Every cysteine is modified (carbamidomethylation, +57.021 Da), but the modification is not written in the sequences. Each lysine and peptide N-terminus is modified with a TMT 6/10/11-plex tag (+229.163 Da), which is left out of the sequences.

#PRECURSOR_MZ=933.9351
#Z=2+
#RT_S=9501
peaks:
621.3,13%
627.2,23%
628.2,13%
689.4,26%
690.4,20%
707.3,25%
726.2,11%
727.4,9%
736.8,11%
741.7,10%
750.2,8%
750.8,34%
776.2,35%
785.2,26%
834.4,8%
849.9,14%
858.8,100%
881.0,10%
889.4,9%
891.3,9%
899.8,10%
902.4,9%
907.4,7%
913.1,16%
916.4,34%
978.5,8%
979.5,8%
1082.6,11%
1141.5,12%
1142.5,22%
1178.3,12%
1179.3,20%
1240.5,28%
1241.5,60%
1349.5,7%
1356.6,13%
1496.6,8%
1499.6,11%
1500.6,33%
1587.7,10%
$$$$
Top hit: AAFGISDSYVDGSSFD (0.90)
Bond coverage: 7 of 15
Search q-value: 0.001
From protein: Serine/arginine repetitive matrix protein 2 (SRRM2, Q9UQ35)
Organism: Homo sapiens
Termini: one end was not made by the enzyme
Order not shown by the fragments: A1-I5, D11-S13, S14-D16
Peak annotations: 627.2 is y_6, 689.4 is b_5, 726.2 is y_7, 776.2 is b_6, 889.4 is y_8, 891.3 is b_7, 978.5 is b_8, 1141.5 is b_9, 1178.3 is y_11, 1240.5 is b_10, 1499.6 is b_13

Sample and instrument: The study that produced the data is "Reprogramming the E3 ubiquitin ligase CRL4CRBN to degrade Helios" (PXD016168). Origin (species): Homo sapiens. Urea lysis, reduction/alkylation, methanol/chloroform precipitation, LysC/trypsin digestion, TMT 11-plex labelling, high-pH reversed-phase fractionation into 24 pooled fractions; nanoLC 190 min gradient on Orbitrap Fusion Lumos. Recorded for this sample: run type: fraction series; strain: Jurkat; material: cells; health: T-cell acute lymphoblastic leukemia cell line; time: 4 hours; tmt channels: vehicle (DMSO) x3, ALV1 1 µM, ALV2 1 µM; fraction: 4. Digestion enzyme: trypsin. The instrument in this experiment was Orbitrap Fusion Lumos; ions were fragmented by CID. Fragment m/z values are accurate only to about 0.5.